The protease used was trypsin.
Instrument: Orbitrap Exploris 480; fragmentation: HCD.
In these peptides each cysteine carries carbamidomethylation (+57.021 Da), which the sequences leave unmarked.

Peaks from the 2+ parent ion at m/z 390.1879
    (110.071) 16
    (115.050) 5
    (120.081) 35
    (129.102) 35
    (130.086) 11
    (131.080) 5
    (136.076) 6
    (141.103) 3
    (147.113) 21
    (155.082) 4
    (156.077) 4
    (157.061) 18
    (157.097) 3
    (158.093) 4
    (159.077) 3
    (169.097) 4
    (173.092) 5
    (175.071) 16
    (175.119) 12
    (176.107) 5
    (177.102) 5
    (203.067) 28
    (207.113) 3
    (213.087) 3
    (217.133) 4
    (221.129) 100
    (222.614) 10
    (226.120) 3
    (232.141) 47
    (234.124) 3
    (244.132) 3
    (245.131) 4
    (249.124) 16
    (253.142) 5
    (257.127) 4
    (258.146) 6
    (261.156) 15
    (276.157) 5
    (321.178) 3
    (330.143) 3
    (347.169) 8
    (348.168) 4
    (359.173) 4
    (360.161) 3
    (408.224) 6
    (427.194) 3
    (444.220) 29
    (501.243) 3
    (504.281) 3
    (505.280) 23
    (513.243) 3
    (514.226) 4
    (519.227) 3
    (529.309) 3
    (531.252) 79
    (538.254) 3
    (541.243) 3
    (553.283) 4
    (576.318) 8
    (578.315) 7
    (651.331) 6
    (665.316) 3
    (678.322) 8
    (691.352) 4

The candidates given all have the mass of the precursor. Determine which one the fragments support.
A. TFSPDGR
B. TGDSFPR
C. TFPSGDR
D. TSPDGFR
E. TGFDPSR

A, i.e. TFSPDGR. Match counts for b and y ions: 8 for A, 3 for B, 5 for C, 2 for D and 3 for E.

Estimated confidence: 0.99
Peak annotations: 120.081 immonium F | 158.093 y_1-NH3 | 175.119 y_1 | 213.087 PD internal | 221.129 a_2 | 222.614 y_4++ | 232.141 y_2 | 249.124 b_2 | 257.127 y_5-H2O++ | 330.143 y_3-NH3 | 347.169 y_3 | 427.194 y_4-NH3 | 444.220 y_4 | 513.243 y_5-H2O | 514.226 y_5-NH3 | 531.252 y_5 | 678.322 y_6